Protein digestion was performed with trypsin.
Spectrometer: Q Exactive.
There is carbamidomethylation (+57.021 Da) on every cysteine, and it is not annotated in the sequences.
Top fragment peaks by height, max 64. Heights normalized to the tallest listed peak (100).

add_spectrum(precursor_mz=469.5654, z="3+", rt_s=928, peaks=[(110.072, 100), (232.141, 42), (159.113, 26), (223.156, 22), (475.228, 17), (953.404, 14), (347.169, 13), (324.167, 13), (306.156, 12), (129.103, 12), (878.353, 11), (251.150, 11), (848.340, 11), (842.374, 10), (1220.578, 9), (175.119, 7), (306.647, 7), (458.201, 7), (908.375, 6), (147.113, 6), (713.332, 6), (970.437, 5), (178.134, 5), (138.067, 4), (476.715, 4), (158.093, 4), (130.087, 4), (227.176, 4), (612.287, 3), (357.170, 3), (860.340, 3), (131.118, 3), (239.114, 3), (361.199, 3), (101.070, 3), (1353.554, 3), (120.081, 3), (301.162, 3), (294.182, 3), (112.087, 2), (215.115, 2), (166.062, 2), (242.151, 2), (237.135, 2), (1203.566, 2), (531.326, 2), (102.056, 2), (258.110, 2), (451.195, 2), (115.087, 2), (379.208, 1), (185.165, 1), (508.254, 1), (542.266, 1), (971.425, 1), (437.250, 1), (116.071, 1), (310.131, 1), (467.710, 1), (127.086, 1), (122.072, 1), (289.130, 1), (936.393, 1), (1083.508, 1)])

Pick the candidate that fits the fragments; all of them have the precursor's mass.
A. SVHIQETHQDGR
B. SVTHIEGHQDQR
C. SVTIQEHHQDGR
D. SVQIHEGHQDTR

A, sequence SVHIQETHQDGR. Count the b and y ions that match: 15 for A, 2 for B, 7 for C and 5 for D.

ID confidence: 0.99
Annotated peaks: 110.072 -> H immonium, 232.141 -> y2, 159.113 -> a2, 223.156 -> HI-CO internal, 475.228 -> y4, 953.404 -> y8-NH3, 347.169 -> y3, 324.167 -> b3, 306.156 -> b3-H2O, 251.150 -> HI internal, 842.374 -> y7, 1220.578 -> y10, 175.119 -> y1, 306.647 -> y5²⁺, 458.201 -> y4-NH3, 713.332 -> y6, 970.437 -> y8, 476.715 -> y8-H2O²⁺, 158.093 -> y1-NH3, 612.287 -> y5, 357.170 -> y6²⁺, 239.114 -> TH internal, 101.070 -> Q immonium, 112.087 -> R-NH3 immonium, 215.115 -> y2-NH3, 242.151 -> IQ internal, 237.135 -> VH internal, 1203.566 -> y10-NH3, 102.056 -> E immonium, 258.110 -> QE internal, 379.208 -> HIQ internal, 508.254 -> HIQE internal, 542.266 -> y9²⁺, 437.250 -> b4, 1083.508 -> y9